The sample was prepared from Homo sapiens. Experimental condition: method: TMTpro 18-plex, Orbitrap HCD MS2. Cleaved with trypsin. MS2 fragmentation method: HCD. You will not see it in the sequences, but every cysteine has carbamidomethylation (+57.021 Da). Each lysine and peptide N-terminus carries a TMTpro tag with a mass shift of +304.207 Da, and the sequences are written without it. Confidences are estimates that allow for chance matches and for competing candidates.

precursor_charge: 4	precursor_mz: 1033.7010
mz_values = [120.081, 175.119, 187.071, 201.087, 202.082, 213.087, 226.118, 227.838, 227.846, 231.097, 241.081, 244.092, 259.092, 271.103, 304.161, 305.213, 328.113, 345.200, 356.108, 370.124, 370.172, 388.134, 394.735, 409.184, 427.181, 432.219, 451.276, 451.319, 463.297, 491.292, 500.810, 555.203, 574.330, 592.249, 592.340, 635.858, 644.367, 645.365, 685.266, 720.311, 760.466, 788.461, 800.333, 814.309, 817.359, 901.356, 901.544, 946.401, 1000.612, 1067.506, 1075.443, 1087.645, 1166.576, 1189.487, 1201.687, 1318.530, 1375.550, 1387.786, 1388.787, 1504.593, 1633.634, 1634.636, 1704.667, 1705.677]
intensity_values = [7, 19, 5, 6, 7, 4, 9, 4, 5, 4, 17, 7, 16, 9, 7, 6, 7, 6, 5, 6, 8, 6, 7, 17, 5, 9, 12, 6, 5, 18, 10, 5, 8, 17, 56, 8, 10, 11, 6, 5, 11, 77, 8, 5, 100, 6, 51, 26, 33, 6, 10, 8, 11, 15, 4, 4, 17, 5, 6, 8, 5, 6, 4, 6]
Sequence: WTPVIVSNS(+79.97)VVSEEEEEEAEEGENEEPQCQER 0.55 or WTPVIVSNSVVS(+79.97)EEEEEEAEEGENEEPQCQER 0.45
Protein: Histone acetyltransferase KAT6A (KAT6A, Q92794); Residues: 776-807; Taxon: Homo sapiens
Fragment ions (best match):
y1 175.119
int EG 187.071
int EA 201.087
int SN 202.082
int PQ 226.118
int EE-CO 231.097
int EE-H2O 241.081
int EN 244.092
int EE 259.092
y2 304.161
cleaved tag 305.213
int EEE-H2O 370.124
int EEE 388.134
y6(2+) 409.184
y3 432.219
a1 463.297
b1 491.292
b2-H2O 574.330
y4 592.249
b2 592.340
y5 720.311
a4 760.466
b4 788.461
y6-NH3 800.333
y6 817.359
b5 901.544
y7 946.401
b6 1000.612
y8 1075.443
b7 1087.645
y9 1189.487
b8 1201.687
y10 1318.530
y11 1375.550
y12 1504.593
y13 1633.634
y13 M+1 1634.636
y14 1704.667
y14 M+1 1705.677